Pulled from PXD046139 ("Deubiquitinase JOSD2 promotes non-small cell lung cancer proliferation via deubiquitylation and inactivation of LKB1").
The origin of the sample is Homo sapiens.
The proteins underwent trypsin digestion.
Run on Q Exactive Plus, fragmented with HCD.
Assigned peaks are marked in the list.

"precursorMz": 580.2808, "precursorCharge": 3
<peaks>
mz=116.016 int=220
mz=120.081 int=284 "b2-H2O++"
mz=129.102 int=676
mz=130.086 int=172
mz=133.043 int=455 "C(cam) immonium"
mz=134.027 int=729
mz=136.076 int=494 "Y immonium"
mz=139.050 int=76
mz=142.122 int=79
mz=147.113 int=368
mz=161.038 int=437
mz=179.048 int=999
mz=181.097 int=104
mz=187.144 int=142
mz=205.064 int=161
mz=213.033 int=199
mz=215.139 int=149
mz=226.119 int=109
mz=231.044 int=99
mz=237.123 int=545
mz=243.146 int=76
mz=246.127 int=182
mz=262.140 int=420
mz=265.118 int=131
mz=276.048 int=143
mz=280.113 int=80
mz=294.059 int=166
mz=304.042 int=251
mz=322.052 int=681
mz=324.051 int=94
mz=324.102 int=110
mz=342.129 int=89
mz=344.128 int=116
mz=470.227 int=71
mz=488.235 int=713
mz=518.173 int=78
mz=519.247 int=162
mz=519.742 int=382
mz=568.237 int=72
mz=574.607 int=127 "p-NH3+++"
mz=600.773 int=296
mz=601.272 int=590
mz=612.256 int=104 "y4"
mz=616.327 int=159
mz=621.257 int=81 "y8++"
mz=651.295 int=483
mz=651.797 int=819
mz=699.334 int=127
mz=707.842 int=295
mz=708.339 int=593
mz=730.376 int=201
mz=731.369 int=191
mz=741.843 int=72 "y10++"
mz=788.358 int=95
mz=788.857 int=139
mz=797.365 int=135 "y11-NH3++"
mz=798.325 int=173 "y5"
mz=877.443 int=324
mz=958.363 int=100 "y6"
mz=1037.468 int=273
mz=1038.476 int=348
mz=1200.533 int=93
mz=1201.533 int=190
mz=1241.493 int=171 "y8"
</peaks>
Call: KQLKPWC[+57.0215]WYC[+57.0215]NR
Chance of being right: 90%
Runners-up: none
Theoretical neutral mass: 1737.8232 Da; Explained intensity: 13%; From protein: BUB3-interacting and GLEBS motif-containing protein ZNF207 (ZNF207, O43670); Observed mass: 1737.821 Da; Order not shown by the fragments: K1-Q2, L3-K4, P5-W6, Y9-R12